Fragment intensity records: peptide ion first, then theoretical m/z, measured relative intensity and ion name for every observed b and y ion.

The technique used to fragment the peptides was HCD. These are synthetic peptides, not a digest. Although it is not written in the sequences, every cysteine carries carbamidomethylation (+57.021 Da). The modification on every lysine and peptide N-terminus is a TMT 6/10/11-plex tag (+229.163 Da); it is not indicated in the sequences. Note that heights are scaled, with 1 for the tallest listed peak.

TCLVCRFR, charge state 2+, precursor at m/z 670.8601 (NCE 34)
175.119(0.90) y1+
322.187(0.34) y2+
331.218(0.40) b1+
478.288(0.07) y3+
491.249(0.68) b2+
505.755(0.04) y7++
510.270(0.22) b6++
583.804(0.09) b7++
604.333(1.00) b3+
703.401(0.76) b4+
850.472(0.04) y6+
863.432(0.18) b5+
1010.502(0.10) y7+
1019.533(0.09) b6+

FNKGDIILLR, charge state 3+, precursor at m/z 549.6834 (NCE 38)
175.119(0.67) y1+
288.203(0.04) y2+
377.239(0.07) b1+
401.287(0.04) y3+
424.773(0.05) b3++
453.284(0.02) b4++
491.282(0.03) b2+
510.798(1.00) b5++
514.371(0.04) y4+
567.340(0.56) b6++
578.884(0.04) y8++
623.882(0.58) b7++
627.455(0.26) y5+
635.906(0.11) y9++
680.424(0.28) b8++
736.966(0.09) b9++
742.482(0.01) y6+
799.504(0.03) y7+

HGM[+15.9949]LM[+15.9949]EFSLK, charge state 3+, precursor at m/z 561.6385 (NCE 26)
286.147(0.10) b3++
342.689(0.38) b4++
367.229(0.03) b1+
376.276(0.55) y1+
416.206(0.59) b5++
480.728(0.97) b6++
489.360(0.48) y2+
500.273(0.03) y6++
554.262(0.28) b7++
571.286(0.14) b3+
576.392(1.00) y3+
597.778(0.17) b8++
684.370(0.17) b4+
723.460(0.38) y4+
831.405(0.07) b5+
852.503(0.24) y5+
960.448(0.10) b6+

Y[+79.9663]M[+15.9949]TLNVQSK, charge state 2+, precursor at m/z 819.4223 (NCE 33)
376.276(0.75) y1+
463.308(1.00) y2+
473.200(0.60) b1+
591.366(0.79) y3+
620.235(0.15) b2+
690.435(0.42) y4+
721.283(0.10) b3+
804.478(0.66) y5+
834.367(0.19) b4+
917.562(0.32) y6+
948.410(0.20) b5+
1018.609(0.18) y7+
1047.478(0.18) b6+
1165.645(0.07) y8+
1175.537(0.14) b7+
1262.569(0.03) b8+

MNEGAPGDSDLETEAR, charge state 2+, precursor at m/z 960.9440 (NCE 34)
175.119(0.34) y1+
246.156(0.67) y2+
361.211(0.41) b1+
375.199(0.05) y3+
475.254(0.25) b2+
476.246(0.37) y4+
595.270(0.02) y11++
604.296(0.40) b3+
605.289(0.10) y5+
661.318(0.39) b4+
718.373(0.75) y6+
732.355(1.00) b5+
829.408(0.02) b6+
833.400(0.03) y7+
886.429(0.04) b7+
920.432(0.62) y8+
1001.456(0.35) b8+
1035.459(0.03) y9+
1088.488(0.02) b9+
1092.480(0.04) y10+
1189.533(0.47) y11+
1203.515(0.28) b10+
1260.570(0.06) y12+
1316.599(0.04) b11+
1317.592(0.22) y13+
1445.642(0.06) b12+
1446.634(0.07) y14+
1546.689(0.01) b13+
1560.677(0.09) y15+
1675.732(0.03) b14+

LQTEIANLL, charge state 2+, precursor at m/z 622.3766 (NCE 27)
132.102(0.02) y1+
245.186(0.24) y2+
343.254(0.02) b1+
359.229(0.04) y3+
430.266(0.02) y4+
471.313(0.05) b2+
543.350(0.01) y5+
572.361(0.03) b3+
701.403(0.64) b4+
814.487(0.59) b5+
885.524(0.53) b6+
999.567(1.00) b7+
1112.651(0.04) b8+

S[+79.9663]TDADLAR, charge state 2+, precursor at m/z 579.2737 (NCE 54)
175.119(1.00) y1+
246.156(0.10) y2+
359.240(0.51) y3+
397.169(0.03) b1+
474.267(0.03) y4+
545.304(0.19) y5+
613.243(0.05) b3+
660.331(0.02) y6+
761.379(0.01) y7+
799.307(0.02) b5+